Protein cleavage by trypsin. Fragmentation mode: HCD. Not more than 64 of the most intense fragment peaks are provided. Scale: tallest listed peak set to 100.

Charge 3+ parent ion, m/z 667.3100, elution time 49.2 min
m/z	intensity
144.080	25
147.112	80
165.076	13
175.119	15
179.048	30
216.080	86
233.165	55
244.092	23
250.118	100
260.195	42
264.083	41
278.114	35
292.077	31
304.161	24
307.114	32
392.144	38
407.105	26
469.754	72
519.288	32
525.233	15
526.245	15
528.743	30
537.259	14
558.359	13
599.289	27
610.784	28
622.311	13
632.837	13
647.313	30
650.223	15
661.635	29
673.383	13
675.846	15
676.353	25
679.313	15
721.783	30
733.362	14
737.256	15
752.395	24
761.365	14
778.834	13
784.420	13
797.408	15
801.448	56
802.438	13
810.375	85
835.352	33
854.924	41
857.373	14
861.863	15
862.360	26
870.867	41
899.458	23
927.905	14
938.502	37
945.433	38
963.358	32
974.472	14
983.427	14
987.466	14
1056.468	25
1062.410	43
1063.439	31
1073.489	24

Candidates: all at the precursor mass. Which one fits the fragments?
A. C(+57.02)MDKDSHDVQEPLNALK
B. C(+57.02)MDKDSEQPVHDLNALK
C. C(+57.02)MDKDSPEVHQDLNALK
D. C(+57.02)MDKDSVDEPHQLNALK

Answer: C (C(+57.02)MDKDSPEVHQDLNALK). Tally of matched b and y ions: 14 for A, 15 for B, 21 for C and 14 for D.

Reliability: 99%
Annotation:
  147.112 y1 +K
  260.195 y2 +L
  558.359 y5 +LNA
  673.383 y6 +D
  801.448 y7 +Q
  938.502 y8 +H
  469.754 y8^2
  519.288 y9^2 +V
  675.846 y12^2 +SPE
  733.362 y13^2 +D
  797.408 y14^2 +K
  854.924 y15^2 +D
  292.077 b2 +C(+57.02)M
  407.105 b3 +D
  650.223 b5 +KD
  737.256 b6 +S
  963.358 b8 +PE
  1062.410 b9 +V
  721.783 b12^2 +HQD
  835.352 b14^2 +LN
  870.867 b15^2 +A
  784.420 y7-NH3
  861.863 b15-H2O^2
  862.360 b15-NH3^2
  264.083 a2
  661.635 precursor-NH3^3
  244.092 QD internal